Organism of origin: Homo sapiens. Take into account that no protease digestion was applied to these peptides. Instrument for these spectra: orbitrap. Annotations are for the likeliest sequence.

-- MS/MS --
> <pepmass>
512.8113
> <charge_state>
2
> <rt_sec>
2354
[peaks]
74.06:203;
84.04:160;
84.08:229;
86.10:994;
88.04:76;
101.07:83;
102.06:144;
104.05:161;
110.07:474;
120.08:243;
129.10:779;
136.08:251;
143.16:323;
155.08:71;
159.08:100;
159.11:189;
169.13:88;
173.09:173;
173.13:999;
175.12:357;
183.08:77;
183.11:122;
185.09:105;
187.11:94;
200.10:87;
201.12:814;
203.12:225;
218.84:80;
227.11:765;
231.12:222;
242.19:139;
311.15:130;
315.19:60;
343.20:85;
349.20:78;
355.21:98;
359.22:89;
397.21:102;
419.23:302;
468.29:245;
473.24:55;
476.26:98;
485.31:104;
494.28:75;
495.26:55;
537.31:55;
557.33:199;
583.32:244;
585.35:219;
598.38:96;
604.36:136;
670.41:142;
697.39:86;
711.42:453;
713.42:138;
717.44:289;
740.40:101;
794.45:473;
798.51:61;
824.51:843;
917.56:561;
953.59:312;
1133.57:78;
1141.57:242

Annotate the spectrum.
y2 at 227.11 | y3 at 355.21 | y4 at 468.29 | y5 at 583.32 | y6 at 711.42 | y7 at 824.51 | b2 at 201.12 | b5 at 557.33 | b6 at 670.41 | b7 at 798.51 | b2-H2O at 183.11 | b8-H2O at 917.56 | a2 at 173.13 | internal LK at 242.19 | internal KDLK at 485.31 | internal DLKH at 494.28 | imm(K-NH3) at 84.08 | imm(L/I) at 86.10 | imm(D) at 88.04 | imm(H) at 110.07

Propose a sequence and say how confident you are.
SLLKDLKHA - 0.99

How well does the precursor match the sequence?
The computed m/z is 512.8111; the error is therefore +0.4 ppm.

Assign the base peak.
The peak at m/z 173.13 is the ion a2, which here means the first 2 residues (SL), charge 1+, minus CO.

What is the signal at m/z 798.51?
Peak m/z 798.51 -> b7: the first 7 residues (SLLKDLK), charge 1+.

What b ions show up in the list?
b2, b5, b6 and b7.